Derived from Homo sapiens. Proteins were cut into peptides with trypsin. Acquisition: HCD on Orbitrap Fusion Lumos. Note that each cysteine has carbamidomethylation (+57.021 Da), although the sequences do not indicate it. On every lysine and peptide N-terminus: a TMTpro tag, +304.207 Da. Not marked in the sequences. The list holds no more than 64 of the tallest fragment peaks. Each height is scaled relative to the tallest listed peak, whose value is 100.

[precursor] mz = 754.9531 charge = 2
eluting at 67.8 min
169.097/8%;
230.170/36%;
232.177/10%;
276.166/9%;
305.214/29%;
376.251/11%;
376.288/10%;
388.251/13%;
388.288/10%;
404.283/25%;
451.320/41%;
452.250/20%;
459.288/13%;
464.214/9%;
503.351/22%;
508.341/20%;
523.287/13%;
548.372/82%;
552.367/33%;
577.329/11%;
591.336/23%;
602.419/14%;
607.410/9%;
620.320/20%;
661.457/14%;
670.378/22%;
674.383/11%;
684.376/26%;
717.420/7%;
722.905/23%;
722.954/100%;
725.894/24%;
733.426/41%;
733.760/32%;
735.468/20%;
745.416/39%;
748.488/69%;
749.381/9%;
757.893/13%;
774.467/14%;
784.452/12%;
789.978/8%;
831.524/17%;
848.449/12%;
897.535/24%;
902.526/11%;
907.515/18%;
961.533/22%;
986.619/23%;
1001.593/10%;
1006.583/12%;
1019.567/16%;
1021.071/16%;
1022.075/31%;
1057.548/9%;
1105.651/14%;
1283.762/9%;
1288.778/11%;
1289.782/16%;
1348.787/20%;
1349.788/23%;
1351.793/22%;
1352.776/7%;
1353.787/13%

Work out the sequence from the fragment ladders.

With m/z 754.9531 and charge 2+, the precursor has a neutral mass of 1507.892 Da.

y series (read from the C-terminus; start 19.018, water plus a proton):
y1 451.320: +432.302 = K(+304.21)
y2 548.372: +97.052 = P
y3 661.457: +113.085 = L/I
y(n) 986.619: +325.162 = a gap, left open
End of the y ladder to MH+: 522.28 = perhaps A + M(+15.99), or M + S, after taking off the terminal +304.21 (order unknown)

b series (read from the N-terminus; start 1.007, a proton):
b1 452.250: +451.243 = M(+15.99) with the terminal +304.21
b2 523.287: +71.037 = A
b4 749.381: +226.094 = perhaps E + P (order unknown)
b5 848.449: +99.068 = V
b6 961.533: +113.084 = L/I
From the end of the b ladder to the whole peptide (MH+, less water): 529.36 = perhaps K(+304.21) + P (order unknown)

These steps get as far as M[Oxidation]A(226.094 Da)VLPK, leaving the gaps open. Mass does not tell L from I, so L stands for either.

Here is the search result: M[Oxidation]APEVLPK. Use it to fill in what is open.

226.094 Da is PE, whose residues add up to 226.095.
The whole peptide comes to 1507.893 Da, against 1507.892 measured.

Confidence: near certain
Peak identities: y1 at 451.320; y2 at 548.372; y3 at 661.457; y6 at 986.619; b1 at 452.250; b2 at 523.287; b4 at 749.381; b5 at 848.449; b6 at 961.533; b2-CH4SO at 459.288; b5-CH4SO at 784.452; b6-CH4SO at 897.535; prec-CH4SO^2 at 722.954; whole tag at 305.214